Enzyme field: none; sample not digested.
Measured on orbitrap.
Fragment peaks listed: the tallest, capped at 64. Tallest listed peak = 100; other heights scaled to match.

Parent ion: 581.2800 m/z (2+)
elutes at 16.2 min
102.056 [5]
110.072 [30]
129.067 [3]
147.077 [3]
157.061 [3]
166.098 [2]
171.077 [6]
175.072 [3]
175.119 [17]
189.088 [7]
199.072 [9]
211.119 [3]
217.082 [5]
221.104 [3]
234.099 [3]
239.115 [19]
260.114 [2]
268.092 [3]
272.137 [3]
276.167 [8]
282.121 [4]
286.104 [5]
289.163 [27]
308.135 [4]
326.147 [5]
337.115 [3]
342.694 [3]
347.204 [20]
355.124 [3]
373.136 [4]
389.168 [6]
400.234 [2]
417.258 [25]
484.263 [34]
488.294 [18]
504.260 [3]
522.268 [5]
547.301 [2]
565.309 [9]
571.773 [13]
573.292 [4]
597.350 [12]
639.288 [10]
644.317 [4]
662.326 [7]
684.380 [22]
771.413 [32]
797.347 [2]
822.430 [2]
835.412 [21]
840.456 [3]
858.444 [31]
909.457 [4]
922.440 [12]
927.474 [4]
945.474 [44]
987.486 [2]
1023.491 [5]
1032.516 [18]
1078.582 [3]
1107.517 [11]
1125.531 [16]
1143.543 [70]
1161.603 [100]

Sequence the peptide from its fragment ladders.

The precursor at m/z 581.2800, charge 2+, has a neutral mass of 1160.545 Da.

Reading the y ions from the C-terminus, with water plus a proton (19.018) as the start:
y1 175.119: +156.101 = R
y2 276.167: +101.048 = T
y3 347.204: +71.037 = A
y4 484.263: +137.059 = H
y5 597.350: +113.087 = L/I
y6 684.380: +87.030 = S
y7 771.413: +87.033 = S
y8 858.444: +87.031 = S
y9 945.474: +87.030 = S
y10 1032.516: +87.042 = S
The last y ion falls 129.04 short of MH+, which corresponds to E

Match = ESSSSSLHATR, mass (calc.) = 1160.542 Da. These steps cannot tell L from I.

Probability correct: 99%
Peak identities: {"945.474": "y9", "484.263": "y4", "771.413": "y7", "858.444": "y8", "110.072": "imm(H)", "684.380": "y6", "347.204": "y3", "1032.516": "y10", "175.119": "y1", "597.350": "y5", "199.072": "b2-H2O", "276.167": "y2", "189.088": "a2", "217.082": "b2", "286.104": "b3-H2O", "102.056": "a1", "927.474": "y9-H2O", "373.136": "b4-H2O", "157.061": "int SS-H2O", "342.694": "y6^2", "175.072": "int SS", "147.077": "int SS-CO", "797.347": "b8-H2O"}